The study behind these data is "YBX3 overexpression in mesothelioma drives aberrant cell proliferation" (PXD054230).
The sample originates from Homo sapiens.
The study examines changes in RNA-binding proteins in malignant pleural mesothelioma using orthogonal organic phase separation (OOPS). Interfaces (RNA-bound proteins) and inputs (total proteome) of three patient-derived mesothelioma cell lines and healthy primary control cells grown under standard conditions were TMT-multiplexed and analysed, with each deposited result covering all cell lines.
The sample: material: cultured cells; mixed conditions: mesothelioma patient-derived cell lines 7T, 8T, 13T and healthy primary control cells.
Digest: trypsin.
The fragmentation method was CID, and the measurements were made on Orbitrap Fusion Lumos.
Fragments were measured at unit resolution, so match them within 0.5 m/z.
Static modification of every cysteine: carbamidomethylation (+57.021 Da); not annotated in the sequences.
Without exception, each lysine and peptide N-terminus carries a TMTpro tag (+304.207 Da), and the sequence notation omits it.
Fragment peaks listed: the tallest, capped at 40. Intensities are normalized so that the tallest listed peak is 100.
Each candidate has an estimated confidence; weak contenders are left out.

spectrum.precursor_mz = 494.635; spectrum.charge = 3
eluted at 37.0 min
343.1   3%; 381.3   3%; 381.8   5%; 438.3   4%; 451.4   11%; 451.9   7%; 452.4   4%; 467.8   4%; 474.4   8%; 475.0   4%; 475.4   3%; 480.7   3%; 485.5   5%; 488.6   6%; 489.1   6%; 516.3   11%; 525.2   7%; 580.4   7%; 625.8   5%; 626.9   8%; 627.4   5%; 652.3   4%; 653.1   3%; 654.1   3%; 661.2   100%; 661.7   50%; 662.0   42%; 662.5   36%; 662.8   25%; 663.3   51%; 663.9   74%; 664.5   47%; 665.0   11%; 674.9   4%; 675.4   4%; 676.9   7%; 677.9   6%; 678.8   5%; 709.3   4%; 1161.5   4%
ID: RLQAEEK
Reliability: 85%
Close rivals: none
Modifications: only the fixed ones
Elemental formula: C52[13C]14H114N14[15N]4O19
Backbone bonds with an ion: 3 of 6
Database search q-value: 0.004
Protein match: Plectin (PLEC, Q15149)
Location: 2183-2189
Protein's organism: Homo sapiens
Precursor neutral mass: 1480.883 Da
Residues the ladder does not order: R1-A4
Ion assignments: 381.8: y4-H2O^2; 451.4: y1; 451.9: b5^2; 516.3: b6^2; 580.4: y2; 709.3: y3